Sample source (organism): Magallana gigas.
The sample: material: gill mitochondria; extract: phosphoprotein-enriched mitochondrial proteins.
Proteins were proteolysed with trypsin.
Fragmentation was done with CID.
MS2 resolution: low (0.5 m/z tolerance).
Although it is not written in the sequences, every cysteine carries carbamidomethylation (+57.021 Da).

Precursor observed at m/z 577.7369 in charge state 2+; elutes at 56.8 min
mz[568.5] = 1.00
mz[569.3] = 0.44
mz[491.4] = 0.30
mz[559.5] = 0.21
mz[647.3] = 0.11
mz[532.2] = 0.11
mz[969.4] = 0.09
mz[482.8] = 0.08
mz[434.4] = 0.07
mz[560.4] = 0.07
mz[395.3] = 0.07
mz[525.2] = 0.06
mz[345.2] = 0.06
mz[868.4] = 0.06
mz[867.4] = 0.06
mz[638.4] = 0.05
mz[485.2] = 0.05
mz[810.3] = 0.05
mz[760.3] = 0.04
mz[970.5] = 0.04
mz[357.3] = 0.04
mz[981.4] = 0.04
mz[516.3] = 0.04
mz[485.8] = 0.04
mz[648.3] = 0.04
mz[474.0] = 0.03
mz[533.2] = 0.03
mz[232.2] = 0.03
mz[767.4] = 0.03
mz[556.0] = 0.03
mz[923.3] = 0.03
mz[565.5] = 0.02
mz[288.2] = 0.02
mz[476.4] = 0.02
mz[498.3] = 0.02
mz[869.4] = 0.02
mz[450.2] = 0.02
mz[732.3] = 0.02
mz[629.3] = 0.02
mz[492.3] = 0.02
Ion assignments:
- 232.2: y2 +GR
- 395.3: y3 +Y
- 532.2: y4 +H
- 647.3: y5 +D
- 810.3: y6 +Y
- 867.4: y7 +G
- 434.4: y7++
- 981.4: y8 +N
- 491.4: y8++
- 288.2: b2 +[Acetyl]-MN
- 345.2: b3 +G
- 760.3: b6 +YDH
- 923.3: b7 +Y
- 629.3: y5-H2O
- 732.3: a6
- 568.5: precursor-H2O++
- 533.2: y4 M+1
- 648.3: y5 M+1
First choice: [Acetyl]-MNGYDHYGR
Reliability: 99%
PTMs: acetylation on the N-terminus | Molecular formula: C49H67N15O16S | Monoisotopic mass: 1153.4611 Da | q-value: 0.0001 | Measured neutral mass: 1153.459 Da | Stretches of unproven order: G8-R9